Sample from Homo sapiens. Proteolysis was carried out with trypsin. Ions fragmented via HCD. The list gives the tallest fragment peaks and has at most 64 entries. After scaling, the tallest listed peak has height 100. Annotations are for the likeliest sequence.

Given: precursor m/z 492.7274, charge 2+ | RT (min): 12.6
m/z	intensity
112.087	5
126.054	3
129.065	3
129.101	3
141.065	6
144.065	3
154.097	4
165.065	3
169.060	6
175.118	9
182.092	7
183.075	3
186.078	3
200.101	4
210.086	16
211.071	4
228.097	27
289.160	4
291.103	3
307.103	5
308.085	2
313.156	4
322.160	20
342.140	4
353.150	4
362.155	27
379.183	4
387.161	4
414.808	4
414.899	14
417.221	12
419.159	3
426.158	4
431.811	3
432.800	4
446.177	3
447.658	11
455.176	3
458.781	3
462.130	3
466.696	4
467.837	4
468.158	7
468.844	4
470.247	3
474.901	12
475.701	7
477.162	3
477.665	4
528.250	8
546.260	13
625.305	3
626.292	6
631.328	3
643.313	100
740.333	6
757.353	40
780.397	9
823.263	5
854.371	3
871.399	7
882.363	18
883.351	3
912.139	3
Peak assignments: 175.12 -> y_1; 289.16 -> y_2; 417.22 -> y_3; 546.26 -> y_4; 643.31 -> y_5; 322.16 -> y_5++; 757.35 -> y_6; 379.18 -> y_6++; 871.40 -> y_7; 228.10 -> b_2; 342.14 -> b_3; 528.25 -> y_4-H2O; 625.31 -> y_5-H2O; 626.29 -> y_5-NH3; 313.16 -> y_5-H2O++; 740.33 -> y_6-NH3; 854.37 -> y_7-NH3; 210.09 -> b_2-H2O; 211.07 -> b_2-NH3; 200.10 -> a_2; 112.09 -> immonium R-NH3
Best hit: (ac)-ANNPEQNR, very high, 99%
Formula: C38H61N15O16; Calculated monoisotopic mass: 983.4421 Da; Mass error: -1.9 ppm; Explained intensity: 57%; Protein's organism: Homo sapiens; Neutral mass: 983.440 Da; Residues whose order the peaks leave open: none